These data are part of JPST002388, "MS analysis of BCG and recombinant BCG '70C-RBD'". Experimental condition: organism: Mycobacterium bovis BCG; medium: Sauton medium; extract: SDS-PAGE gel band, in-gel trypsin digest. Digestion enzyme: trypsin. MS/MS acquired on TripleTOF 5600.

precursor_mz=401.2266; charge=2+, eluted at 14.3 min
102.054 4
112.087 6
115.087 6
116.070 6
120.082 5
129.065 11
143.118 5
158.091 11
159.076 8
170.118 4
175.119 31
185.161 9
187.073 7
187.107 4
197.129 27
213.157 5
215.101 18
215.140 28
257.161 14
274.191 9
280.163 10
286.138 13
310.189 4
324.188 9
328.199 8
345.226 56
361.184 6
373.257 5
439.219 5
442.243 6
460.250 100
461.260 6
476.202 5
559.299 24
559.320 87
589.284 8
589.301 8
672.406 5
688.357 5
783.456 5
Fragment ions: 175.119 (y_1), 274.191 (y_2), 345.226 (y_3), 460.250 (y_4), 559.320 (y_5), 280.163 (y_5^2+), 672.406 (y_6), 158.091 (y_1-NH3), 257.161 (y_2-NH3), 328.199 (y_3-NH3), 442.243 (y_4-H2O), 324.188 (b_3-H2O), 439.219 (b_4-H2O), 102.054 (a_1), 215.140 (a_2), 159.076 (int. DA-CO), 187.073 (int. DA), 187.107 (int. VD-CO), 213.157 (int. IV), 215.101 (int. VD), 286.138 (int. VDA), 112.087 (immonium R-NH3), 461.260 (y_4 isotope)
Best hit: EIVDAVR
Estimated probability: 90%
Could also be: ELVDAVR - 10%
Modifications: none
Formula: C34H60N10O12
Precursor error: -0.7 ppm
Intensity explained: 76%
Cleavages seen: 6 of 6
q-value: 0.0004
Stretches of unproven order: none